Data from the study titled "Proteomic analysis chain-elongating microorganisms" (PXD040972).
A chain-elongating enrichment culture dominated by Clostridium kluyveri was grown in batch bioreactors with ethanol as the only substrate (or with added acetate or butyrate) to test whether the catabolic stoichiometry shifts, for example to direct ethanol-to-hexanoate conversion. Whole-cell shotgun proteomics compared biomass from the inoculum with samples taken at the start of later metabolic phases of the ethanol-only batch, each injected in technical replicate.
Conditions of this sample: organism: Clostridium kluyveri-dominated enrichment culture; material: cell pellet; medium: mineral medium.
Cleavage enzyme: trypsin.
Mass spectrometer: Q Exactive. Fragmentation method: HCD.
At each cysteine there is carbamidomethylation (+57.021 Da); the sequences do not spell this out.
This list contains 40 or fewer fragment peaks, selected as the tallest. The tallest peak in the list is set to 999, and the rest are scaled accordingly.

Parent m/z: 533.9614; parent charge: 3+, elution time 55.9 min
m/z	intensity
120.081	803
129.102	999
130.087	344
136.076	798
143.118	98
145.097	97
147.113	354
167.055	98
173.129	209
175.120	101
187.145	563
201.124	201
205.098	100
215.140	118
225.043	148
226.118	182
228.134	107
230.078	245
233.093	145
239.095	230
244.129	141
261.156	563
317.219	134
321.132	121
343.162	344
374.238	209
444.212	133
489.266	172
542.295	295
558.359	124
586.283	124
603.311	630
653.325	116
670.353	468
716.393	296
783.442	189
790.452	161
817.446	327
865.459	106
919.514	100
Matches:
1) KALNDAGLTINDINK (confidence 99%)
Modifications: none
Precursor error: -0.3 ppm
Intensity explained: 53%
Bonds covered: 9 of 14
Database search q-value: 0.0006
Precursor neutral mass: 1598.862 Da
Order not shown by the fragments: K1-D5, A6-G7
Fragment assignments: 129.102 = y1-H2O; 130.087 = y1-NH3; 147.113 = y1; 244.129 = y2-NH3; 261.156 = y2; 343.162 = internal LND; 374.238 = y3; 444.212 = internal TIND; 489.266 = y4; 542.295 = b5; 586.283 = y5-NH3; 603.311 = y5; 653.325 = b7-NH3; 670.353 = b7; 716.393 = y6; 783.442 = b8; 817.446 = y7